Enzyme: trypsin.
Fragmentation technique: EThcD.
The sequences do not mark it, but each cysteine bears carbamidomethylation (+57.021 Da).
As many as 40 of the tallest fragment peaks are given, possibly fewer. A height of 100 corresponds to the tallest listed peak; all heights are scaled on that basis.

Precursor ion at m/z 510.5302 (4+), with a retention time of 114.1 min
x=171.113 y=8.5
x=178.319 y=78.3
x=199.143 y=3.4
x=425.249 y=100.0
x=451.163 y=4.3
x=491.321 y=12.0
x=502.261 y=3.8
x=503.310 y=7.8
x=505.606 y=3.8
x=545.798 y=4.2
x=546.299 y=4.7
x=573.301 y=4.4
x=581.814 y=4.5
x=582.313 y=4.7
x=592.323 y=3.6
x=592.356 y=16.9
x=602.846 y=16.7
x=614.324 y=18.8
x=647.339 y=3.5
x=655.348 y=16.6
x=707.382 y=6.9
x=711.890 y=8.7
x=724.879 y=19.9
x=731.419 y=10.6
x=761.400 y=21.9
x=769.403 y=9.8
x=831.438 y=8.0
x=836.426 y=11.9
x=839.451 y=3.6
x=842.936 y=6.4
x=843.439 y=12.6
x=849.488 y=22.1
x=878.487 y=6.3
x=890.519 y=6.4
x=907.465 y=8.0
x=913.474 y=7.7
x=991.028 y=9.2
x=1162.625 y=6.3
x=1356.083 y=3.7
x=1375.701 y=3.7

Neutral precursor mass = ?
2038.092 Da, the result of (m/z minus 1.00728) times 4.

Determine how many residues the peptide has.
18 amino acid residues.

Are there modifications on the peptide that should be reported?
Nope.

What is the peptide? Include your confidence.
- VVYRGDEALAAFLDFKPK - almost certain

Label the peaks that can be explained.
b2 (199.143) | b9++ (502.261) | z4 (503.310) | c10++ (546.299) | b11++ (573.301) | c11++ (581.814) | c11++ isotope (582.313) | c5 (592.356) | z11++ (602.846) | y16+++ (614.324) | c12++ (655.348) | c6 (707.382) | c13++ (711.890) | z13++ (724.879) | z6 (731.419) | y14++ (761.400) | c14++ (769.403) | z15++ (831.438) | c7 (836.426) | y15++ (839.451) | c15++ (842.936) | c15++ isotope (843.439) | z7 (878.487) | c8 (907.465) | c11 (1162.625)

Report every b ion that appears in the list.
b2, b9 and b11.

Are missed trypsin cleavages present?
Yes, 1; the enzyme did not cut after R4.

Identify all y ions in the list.
y14, y15 and y16.